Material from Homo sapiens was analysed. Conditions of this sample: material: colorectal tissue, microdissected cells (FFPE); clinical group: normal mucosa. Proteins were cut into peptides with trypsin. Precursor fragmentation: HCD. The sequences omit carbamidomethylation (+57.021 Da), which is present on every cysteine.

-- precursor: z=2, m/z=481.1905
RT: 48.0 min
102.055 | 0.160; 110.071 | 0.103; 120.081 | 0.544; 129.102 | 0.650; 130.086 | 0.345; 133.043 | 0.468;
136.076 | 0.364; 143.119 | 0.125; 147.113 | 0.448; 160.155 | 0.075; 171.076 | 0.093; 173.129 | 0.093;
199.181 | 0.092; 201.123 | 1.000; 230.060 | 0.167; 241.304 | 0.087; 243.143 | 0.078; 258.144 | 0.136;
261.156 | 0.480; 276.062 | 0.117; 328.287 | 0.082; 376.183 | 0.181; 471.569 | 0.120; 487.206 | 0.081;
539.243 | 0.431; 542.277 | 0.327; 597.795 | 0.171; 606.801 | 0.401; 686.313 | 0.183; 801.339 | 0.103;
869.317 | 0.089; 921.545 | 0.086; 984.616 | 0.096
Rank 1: CN[Deamidated]FYDNK
Posterior probability: 0.99
Monoisotopic mass: 960.3647 Da | Precursor mass error: +1.8 ppm | Intensity explained: 55% | From protein: Lysosomal protective protein (CTSA, P10619) | Location: 246-252 | Species: Homo sapiens | Order taken from the database: none
Matched peaks:
F immonium 120.081
y1-H2O+ 129.102
y1-NH3+ 130.086
a1+ 133.043
Y immonium 136.076
y1+ 147.113
y2-H2O+ 243.143
y2+ 261.156
b2+ 276.062
y3+ 376.183
y4+ 539.243
y5+ 686.313
y6+ 801.339